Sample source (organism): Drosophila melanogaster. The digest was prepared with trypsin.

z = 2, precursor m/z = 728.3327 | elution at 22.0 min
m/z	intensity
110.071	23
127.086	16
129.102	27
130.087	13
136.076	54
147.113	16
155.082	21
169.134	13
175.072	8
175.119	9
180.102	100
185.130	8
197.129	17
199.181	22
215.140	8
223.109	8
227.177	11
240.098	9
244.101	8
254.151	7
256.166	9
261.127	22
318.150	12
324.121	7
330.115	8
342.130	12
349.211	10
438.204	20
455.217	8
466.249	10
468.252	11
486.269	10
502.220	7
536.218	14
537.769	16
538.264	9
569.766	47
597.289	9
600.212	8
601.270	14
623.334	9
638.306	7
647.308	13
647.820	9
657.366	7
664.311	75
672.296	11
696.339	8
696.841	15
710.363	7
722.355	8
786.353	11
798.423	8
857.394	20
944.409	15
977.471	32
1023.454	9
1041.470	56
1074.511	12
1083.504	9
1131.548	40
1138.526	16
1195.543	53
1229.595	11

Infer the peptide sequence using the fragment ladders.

The precursor is at m/z 728.3327, its charge is 2+, and its neutral mass is 1454.651 Da.

y series read C-terminus first; origin at water plus a proton (19.018):
y1 147.113: +128.095 = K
y(n) 438.204: +291.091 = unidentified residues
y(n) 601.270: +163.066 = Y
y(n) 672.296: +71.026 = A
y(n) 786.353: +114.057 = N
y(n) 857.394: +71.041 = A
y(n) 944.409: +87.015 = S
y(n) 1041.470: +97.061 = P
y(n) 1138.526: +97.056 = P
y(n) 1195.543: +57.017 = G
Subtract the last y ion from the whole peptide (MH+): 260.12 = possibly L/I + M(+15.99), or P + Y

b-ion series, N-terminus onward, starting at 1.007 (a proton):
b2 261.127: +260.120 = possibly L/I + M(+15.99), or P + Y
b3 318.150: +57.023 = G

Sequence with mass gaps: <gap 260.120>GPPSANAY<gap 291.091>K.

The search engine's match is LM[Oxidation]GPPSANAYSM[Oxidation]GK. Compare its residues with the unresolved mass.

LM[Oxidation] accounts for the 260.120 gap (calc. 260.119).
SM[Oxidation]G accounts for the 291.091 gap (calc. 291.089).
The peptide's calculated mass is 1454.653 Da.

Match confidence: 99%
Ion assignments:
1041.470	y10
136.076	imm(Y)
1195.543	y12
569.766	y11^2
1131.548	y12-CH4SO
977.471	y10-CH4SO
129.102	y1-H2O
261.127	b2
438.204	y4
857.394	y8
197.129	b2-CH4SO
147.113	y1
1138.526	y11
537.769	y11-CH4SO^2
944.409	y9
601.270	y5
130.087	y1-NH3
318.150	b3
786.353	y7
672.296	y6
1023.454	y10-H2O
538.264	PPSANA internal
696.339	parent-CH4SO^2
254.151	b3-CH4SO